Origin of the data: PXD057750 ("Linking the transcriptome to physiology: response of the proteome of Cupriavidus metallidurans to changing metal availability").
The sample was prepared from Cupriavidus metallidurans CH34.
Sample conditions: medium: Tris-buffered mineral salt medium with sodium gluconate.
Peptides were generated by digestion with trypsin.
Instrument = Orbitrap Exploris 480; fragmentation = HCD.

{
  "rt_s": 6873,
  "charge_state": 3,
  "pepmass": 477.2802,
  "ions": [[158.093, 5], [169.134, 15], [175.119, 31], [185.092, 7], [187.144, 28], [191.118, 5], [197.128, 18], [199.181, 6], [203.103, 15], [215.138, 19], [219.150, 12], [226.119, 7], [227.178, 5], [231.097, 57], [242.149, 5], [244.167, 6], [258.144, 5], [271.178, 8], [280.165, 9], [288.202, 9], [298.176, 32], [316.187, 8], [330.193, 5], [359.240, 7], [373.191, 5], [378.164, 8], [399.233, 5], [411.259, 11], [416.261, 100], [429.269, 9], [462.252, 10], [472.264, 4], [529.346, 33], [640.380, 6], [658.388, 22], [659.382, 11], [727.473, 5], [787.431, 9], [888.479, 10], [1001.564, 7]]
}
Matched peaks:
* 416.261 = y4
* 231.097 = int. TE
* 529.346 = y5
* 298.176 = b3-H2O
* 175.119 = y1
* 187.144 = a2
* 658.388 = y6
* 215.138 = b2
* 197.128 = b2-H2O
* 203.103 = int. TT
* 411.259 = b4-H2O
* 888.479 = y8
* 787.431 = y7
* 429.269 = b4
* 288.202 = y2
* 271.178 = y2-NH3
* 316.187 = b3
* 359.240 = y3
* 1001.564 = y9
* 185.092 = int. TT-H2O
* 199.181 = int. II-CO
* 640.380 = y6-H2O
* 242.149 = int. LGA
* 399.233 = y4-NH3
* 158.093 = y1-NH3
* 227.178 = int. II
Peptide candidates:
#1 ITTIITEELGAIR (99%)
Elemental formula: C63H112N16O21 | Share of listed intensity explained: 82% | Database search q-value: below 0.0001 | Source protein: DNA gyrase subunit A (gyrA, Q1LQH7) | Location: 505-517 | Neutral mass: 1428.819 Da | Order not fixed by the main ion series: I1-T2